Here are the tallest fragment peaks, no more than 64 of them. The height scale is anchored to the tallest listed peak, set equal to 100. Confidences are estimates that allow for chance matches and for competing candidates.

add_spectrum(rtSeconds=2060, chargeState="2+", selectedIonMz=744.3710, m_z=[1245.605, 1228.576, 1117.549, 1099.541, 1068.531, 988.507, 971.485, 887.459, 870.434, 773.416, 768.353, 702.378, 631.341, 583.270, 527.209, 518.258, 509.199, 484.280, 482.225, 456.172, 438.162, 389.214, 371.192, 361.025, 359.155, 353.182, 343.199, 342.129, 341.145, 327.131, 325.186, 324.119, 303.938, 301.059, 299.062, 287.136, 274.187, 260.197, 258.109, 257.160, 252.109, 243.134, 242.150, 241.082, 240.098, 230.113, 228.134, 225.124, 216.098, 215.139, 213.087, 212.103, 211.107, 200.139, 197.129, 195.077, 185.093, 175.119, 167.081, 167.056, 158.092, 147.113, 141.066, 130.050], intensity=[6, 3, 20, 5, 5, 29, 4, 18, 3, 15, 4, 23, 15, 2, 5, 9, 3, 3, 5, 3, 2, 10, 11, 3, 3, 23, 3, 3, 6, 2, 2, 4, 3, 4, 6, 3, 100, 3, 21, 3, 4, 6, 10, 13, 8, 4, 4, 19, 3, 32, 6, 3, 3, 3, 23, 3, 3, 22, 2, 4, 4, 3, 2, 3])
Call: ELQETNAALQ[+0.9840]DVR 98%
Theoretical neutral mass: 1486.7264 Da
Share of listed intensity explained: 77%
Bond coverage: 11 of 12
From protein: Cartilage oligomeric matrix protein (COMP, F6U3D3)
Organism: Equus caballus
Neutral mass: 1486.727 Da
Peak annotations: y1-NH3 at 158.092; y1 at 175.119; a2 at 215.139; internal TN at 216.098; b2-H2O at 225.124; internal QE-CO at 230.113; internal QE-H2O at 240.098; internal LQ at 242.150; b2 at 243.134; y2-NH3 at 257.160; internal QE at 258.109; y2 at 274.187; internal TNA at 287.136; internal QET-H2O at 341.145; a3 at 343.199; b3-H2O at 353.182; internal QET at 359.155; b3 at 371.192; y3 at 389.214; b4-H2O at 482.225; y4 at 518.258; b5-H2O at 583.270; y5 at 631.341; y6 at 702.378; b7-H2O at 768.353; y7 at 773.416; y8-NH3 at 870.434; y8 at 887.459; y9-NH3 at 971.485; y9 at 988.507; y10 at 1117.549; y11-NH3 at 1228.576; y11 at 1245.605

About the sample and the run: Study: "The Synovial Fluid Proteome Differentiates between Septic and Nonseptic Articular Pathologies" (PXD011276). The sample under study is from Equus caballus. The sample: material: synovial fluid; health: osteochondrosis; extract: ProteoMiner low-abundance protein enrichment, on-bead tryptic digest. The proteins had been digested by trypsin. Acquisition was done on Q Exactive.